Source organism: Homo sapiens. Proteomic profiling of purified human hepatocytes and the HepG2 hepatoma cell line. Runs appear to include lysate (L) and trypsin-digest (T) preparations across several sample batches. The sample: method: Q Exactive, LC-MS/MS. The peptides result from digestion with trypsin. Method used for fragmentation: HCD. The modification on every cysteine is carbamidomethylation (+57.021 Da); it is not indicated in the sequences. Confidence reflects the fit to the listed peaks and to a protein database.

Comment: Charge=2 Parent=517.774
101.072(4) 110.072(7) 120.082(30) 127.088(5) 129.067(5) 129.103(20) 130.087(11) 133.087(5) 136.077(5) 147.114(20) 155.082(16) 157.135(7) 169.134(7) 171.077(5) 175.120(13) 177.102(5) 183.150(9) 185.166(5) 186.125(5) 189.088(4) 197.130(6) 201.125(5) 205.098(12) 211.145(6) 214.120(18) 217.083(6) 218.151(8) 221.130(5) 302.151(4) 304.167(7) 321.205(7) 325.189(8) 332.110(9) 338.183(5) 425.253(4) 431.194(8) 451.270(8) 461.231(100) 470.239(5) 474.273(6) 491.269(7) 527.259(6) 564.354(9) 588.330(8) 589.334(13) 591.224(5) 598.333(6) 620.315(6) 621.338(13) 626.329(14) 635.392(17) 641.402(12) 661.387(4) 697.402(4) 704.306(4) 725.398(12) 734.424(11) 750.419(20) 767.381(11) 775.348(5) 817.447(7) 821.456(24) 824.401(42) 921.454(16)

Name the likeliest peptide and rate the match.
IPGFQ[Deamidated]CLAK, firm, 99%

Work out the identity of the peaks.
immonium F at 120.082 | int(PG-CO) at 127.088 | y1-H2O at 129.103 | y1-NH3 at 130.087 | y1 at 147.114 | int(PG) at 155.082 | int(GF-CO) at 177.102 | a2 at 183.150 | y2-NH3 at 201.125 | int(GF) at 205.098 | b2 at 211.145 | y2 at 218.151 | int(PGF) at 302.151 | int(PGFQ[Deamidated]) at 431.194 | y8(2+) at 461.231 | y4 at 491.269 | int(PGFQ[Deamidated]C) at 591.224 | y5 at 620.315 | b6 at 704.306 | y6 at 767.381 | y7 at 824.401 | y8 at 921.454

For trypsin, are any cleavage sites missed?
Missed cleavages: none.